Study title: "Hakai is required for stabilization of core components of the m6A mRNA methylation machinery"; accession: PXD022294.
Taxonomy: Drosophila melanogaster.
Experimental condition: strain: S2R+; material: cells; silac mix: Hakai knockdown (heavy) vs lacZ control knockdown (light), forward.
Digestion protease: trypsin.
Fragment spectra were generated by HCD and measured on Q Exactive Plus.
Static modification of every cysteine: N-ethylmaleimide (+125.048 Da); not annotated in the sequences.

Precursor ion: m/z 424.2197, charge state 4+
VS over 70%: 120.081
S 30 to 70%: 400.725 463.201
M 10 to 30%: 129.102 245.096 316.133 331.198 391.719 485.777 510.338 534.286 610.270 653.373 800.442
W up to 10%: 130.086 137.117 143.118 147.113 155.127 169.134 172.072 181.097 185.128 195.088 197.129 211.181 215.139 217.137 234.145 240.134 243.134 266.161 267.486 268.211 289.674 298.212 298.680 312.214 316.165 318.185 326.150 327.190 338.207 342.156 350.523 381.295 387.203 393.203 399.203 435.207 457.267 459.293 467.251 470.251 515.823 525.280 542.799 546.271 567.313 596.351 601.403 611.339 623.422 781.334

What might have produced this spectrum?
M[Oxidation]PAFFNGIFGHKPSK
Estimated probability: 99%

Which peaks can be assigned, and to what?
120.081 is immonium F, 400.725 is y7++, 463.201 is b4, 331.198 is y3, 245.096 is b2, 485.777 is y9++, 534.286 is y10-NH3++, 129.102 is y1-H2O, 316.133 is b3, 610.270 is b5, 391.719 is y7-H2O++, 800.442 is y7, 653.373 is y6, 327.190 is y6++, 298.680 is y5++, 172.072 is int NG, 435.207 is a4, 470.251 is int FGHK, 542.799 is y10++, 399.203 is b4-CH4SO, 459.293 is y4, 147.113 is y1, 342.156 is int FGH, 195.088 is int GH, 546.271 is b5-CH4SO, 181.097 is b2-CH4SO, 289.674 is y5-H2O++, 266.161 is int HK, 781.334 is b7, 318.185 is y6-H2O++, 267.486 is y7+++, 316.165 is int PAF, 457.267 is y8++, 130.086 is y1-NH3, 234.145 is y2, 596.351 is y5